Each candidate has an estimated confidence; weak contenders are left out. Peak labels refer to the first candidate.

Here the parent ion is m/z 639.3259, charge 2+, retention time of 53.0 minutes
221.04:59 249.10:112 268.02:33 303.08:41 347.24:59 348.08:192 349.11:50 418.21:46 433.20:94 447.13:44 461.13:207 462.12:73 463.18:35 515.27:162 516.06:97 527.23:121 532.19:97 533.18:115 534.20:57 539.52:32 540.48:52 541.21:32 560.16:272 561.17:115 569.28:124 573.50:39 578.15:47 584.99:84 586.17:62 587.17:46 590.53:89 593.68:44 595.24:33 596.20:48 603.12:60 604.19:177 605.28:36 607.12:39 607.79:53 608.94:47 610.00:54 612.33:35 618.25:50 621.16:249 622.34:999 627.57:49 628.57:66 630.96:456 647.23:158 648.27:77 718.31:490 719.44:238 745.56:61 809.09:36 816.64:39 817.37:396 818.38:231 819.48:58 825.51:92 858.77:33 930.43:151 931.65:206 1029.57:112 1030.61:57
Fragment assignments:
347.24  y3
418.21  y4
533.18  y5
647.23  y6
718.31  y7
817.37  y8
930.43  y9
1029.57  y10
249.10  b2
348.08  b3
461.13  b4
560.16  b5
221.04  a2
433.20  a4
532.19  a5
515.27  y10++ or y5-H2O
462.12  b4 isotope
561.17  b5 isotope
648.27  y6 isotope
719.44  y7 isotope
818.38  y8 isotope
1030.61  y10 isotope
Candidates, best first:
#1 VC[Methylthio]VIVANDATVK, probability 90%
PTMs: methylthio (MMTS) blocking on C2; Molecular formula: C54H96N14O17S2; Matched intensity: 46%; Bonds covered: 8 of 11; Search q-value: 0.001; Protein's organism: Caenorhabditis elegans; Residues whose order the peaks leave open: V1-C2, T10-K12

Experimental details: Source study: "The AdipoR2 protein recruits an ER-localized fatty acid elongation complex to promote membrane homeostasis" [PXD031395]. The study covers Caenorhabditis elegans and Homo sapiens. Experimental condition: material: whole worms; genotype: HA::PAQR-2 (endogenous tag); extract: anti-HA immunoprecipitate; method: Orbitrap Fusion, CID ion trap. The proteins underwent trypsin digestion. The fragments were produced by CID. Expect fragment mass errors of up to 0.5 m/z.